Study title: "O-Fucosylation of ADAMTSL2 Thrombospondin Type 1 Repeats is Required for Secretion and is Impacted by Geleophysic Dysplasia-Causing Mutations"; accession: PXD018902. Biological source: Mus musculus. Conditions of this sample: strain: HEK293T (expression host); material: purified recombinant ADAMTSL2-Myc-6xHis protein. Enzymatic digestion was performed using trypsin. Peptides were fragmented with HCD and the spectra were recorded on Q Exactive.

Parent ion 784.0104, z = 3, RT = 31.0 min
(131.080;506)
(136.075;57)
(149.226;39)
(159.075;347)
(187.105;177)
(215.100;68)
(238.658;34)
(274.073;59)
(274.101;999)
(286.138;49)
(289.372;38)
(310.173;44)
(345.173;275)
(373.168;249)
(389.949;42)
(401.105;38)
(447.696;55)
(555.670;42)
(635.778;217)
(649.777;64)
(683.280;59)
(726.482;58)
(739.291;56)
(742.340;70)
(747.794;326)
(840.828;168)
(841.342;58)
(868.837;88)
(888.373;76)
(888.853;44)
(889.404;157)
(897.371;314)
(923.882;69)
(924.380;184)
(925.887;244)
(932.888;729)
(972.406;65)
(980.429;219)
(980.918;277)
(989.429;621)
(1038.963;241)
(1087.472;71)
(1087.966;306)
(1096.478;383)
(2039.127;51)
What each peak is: a2 = 131.080, imm(Y) = 136.075, b2 = 159.075, internal DV-CO = 187.105, internal DV = 215.100, b3 = 274.101, internal ADV = 286.138, y2 = 310.173, a4 = 345.173, b4 = 373.168, y12-NH3²⁺ = 739.291, y6 = 742.340, y12²⁺ = 747.794, y14²⁺ = 840.828, y15-NH3²⁺ = 888.853, y7 = 889.404, y15²⁺ = 897.371, y16-H2O²⁺ = 923.882, y16-NH3²⁺ = 924.380, y16²⁺ = 932.888, y17-H2O²⁺ = 980.429, y17-NH3²⁺ = 980.918, y17²⁺ = 989.429, y18²⁺ = 1038.963, y19-H2O²⁺ = 1087.472, y19-NH3²⁺ = 1087.966, y19²⁺ = 1096.478
Assignment: SADVLALADEAGFYFFNGNYK with a calcium ion in place of two protons (+37.947 Da) (unlocalised)
Est. probability: 90%
Measured neutral mass: 2349.009 Da